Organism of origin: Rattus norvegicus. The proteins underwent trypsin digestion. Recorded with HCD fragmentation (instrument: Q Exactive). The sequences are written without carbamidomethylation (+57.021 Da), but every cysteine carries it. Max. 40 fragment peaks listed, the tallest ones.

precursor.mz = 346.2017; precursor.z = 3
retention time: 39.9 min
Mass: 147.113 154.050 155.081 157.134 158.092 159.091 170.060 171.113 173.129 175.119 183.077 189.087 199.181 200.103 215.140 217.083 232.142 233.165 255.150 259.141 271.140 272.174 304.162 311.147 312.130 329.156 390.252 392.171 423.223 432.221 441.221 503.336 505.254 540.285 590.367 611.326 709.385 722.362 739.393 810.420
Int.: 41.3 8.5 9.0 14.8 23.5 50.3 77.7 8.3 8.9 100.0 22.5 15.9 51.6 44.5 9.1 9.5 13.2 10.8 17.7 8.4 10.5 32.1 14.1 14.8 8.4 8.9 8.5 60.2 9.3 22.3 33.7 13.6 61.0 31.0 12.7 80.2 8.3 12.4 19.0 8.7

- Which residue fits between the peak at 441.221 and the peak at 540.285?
  The peaks are 99.064 apart, matching valine (V) with residue mass 99.068.

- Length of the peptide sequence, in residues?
  It has 9 residues.

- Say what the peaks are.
  y1 +R (175.119), y2 +E (304.162), y3 +H (441.221), y4 +V (540.285), y5 +A (611.326), y7 +AQ (810.420), y1-NH3 (158.092), y6-NH3 (722.362), a2 (199.181), int(AQA) (271.140)

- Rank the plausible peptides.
  LLAQAVHER
Est. probability: 0.99

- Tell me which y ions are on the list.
  y1, y2, y3, y4, y5 and y7.